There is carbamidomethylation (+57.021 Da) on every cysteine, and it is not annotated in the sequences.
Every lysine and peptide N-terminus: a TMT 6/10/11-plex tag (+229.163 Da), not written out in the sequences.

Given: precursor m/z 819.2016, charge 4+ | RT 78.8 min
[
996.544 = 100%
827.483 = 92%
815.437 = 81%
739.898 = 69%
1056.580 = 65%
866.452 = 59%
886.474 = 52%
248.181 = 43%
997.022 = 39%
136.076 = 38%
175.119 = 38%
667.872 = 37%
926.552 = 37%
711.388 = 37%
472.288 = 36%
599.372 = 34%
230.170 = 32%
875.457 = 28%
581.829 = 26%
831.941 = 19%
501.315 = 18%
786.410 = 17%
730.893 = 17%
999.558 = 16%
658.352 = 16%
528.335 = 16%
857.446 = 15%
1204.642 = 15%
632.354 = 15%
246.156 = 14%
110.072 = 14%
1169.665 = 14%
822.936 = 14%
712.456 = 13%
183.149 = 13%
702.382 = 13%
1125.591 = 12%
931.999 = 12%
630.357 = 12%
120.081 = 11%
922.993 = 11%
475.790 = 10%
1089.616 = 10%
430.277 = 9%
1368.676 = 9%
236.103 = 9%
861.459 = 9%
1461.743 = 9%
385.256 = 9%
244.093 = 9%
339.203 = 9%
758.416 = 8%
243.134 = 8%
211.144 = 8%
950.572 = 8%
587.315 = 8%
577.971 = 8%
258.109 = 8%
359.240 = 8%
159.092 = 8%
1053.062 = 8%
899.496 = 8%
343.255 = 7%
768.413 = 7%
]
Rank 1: FKSEPDTASGPSSIELLGLAGQEAAIAR
How sure: 99%
Modified residues: only the fixed ones
Monoisotopic mass: 3272.7658 Da
Measured neutral mass: 3272.777 Da
Stretches of unproven order: F1-E4, P5-D6, P11-S12, E15-L16
Labelled peaks: imm. F at 120.081 | y1 at 175.119 | cleaved tag at 230.170 | internal IE at 243.134 | y2 at 246.156 | internal QE at 258.109 | y3 at 359.240 | y4 at 430.277 | b4(2+) at 475.790 | y5 at 501.315 | b6(2+) at 581.829 | y6 at 630.357 | b7(2+) at 632.354 | b8(2+) at 667.872 | b9-H2O(2+) at 702.382 | b9(2+) at 711.388 | b10-H2O(2+) at 730.893 | b10(2+) at 739.898 | y7 at 758.416 | y8 at 815.437 | b12-H2O(2+) at 822.936 | b12(2+) at 831.941 | b13-H2O(2+) at 866.452 | b13(2+) at 875.457 | y9 at 886.474 | b14-H2O(2+) at 922.993 | b14(2+) at 931.999 | b4 at 950.572 | y10 at 999.558 | b16(2+) at 1053.062 | y11 at 1056.580 | y12 at 1169.665
Probably mixed in: IGGAALDVYDQEPLQADSPLR, 3+, precursor 819.77. Ions: y3 at 385.256 | y4 at 472.288 | b4 at 528.335 | y5 at 587.315 | b5 at 599.372 | y6 at 658.352 | b6 at 712.456 | y7 at 786.410 | b7 at 827.483 | y8 at 899.496 | b8 at 926.552 | y9 at 996.544 | b9 at 1089.616 | y10 at 1125.591 | b10 at 1204.642 | y12 at 1368.676 | b12 at 1461.743

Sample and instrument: Species: Synechococcus elongatus PCC 7942 = FACHB-805. Sample conditions: strain: PCC 7942; method: TMT labelling, nanoLC-MS/MS Q Exactive HF-X, HCD DDA; mixed conditions: uninduced, 2 h induced, 4 h induced degron system (3 replicates each). Digestion enzyme: trypsin.